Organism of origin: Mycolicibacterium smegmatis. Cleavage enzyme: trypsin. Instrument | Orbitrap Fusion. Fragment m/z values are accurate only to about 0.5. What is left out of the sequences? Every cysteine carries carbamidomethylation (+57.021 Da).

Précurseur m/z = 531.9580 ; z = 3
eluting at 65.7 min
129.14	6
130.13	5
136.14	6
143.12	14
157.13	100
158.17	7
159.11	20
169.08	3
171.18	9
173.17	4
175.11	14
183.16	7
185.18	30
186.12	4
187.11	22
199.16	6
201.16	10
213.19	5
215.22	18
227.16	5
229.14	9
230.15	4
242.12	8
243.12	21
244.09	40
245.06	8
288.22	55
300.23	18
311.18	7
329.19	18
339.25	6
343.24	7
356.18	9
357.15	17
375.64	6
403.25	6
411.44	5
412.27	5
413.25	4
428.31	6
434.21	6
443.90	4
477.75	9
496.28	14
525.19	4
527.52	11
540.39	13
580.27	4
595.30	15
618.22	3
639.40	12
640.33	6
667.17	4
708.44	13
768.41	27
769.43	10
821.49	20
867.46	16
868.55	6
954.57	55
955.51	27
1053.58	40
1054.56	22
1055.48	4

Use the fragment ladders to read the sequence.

At charge 3+, a precursor m/z of 531.9580 gives a neutral mass of 1592.852 Da.

The y ions, taken from the C-terminus, build up from water plus a proton (19.018):
y1 175.11: +156.09 = R
y2 288.22: +113.11 = L/I
y3 403.25: +115.03 = D
y4 540.39: +137.14 = H
y5 639.40: +99.01 = V
y6 768.41: +129.01 = E
y7 867.46: +99.05 = V
y8 954.57: +87.11 = S
y9 1053.58: +99.01 = V
Gap between the last y ion and the whole peptide (MH+): 540.28 = a gap (residues unknown)

b fragments, read from the N-terminus, starting with one proton (1.007):
b2 185.18: +184.17 = possibly A + L/I, or P + S
b3 300.23: +115.05 = D
b ion 428.31: +128.08 = possibly K/Q, or A + G

From b 428.31, y 1053.58 and the neutral mass: 112.98 = L/I

Partial sequence: [184.17 Da]D[128.08 Da]LVSVEVHDLR. Leu and Ile weigh the same, so both are written L.

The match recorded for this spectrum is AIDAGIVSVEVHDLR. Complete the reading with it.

184.17: AI, 184.121 by calculation
128.08: AG, 128.059 by calculation
Total: 1592.852 Da calculated, 1592.852 Da from the precursor.

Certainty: 0.99
Assignments: 157.13 a2 or y1-18, 954.57 y8, 288.22 y2, 1053.58 y9, 185.18 b2, 768.41 y6, 300.23 b3, 867.46 y7, 175.11 y1, 540.39 y4, 639.40 y5, 527.52 y9^2, 769.43 y6 isotope, 477.75 y8^2, 343.24 a4, 434.21 y7^2, 868.55 y7 isotope, 403.25 y3, 428.31 b5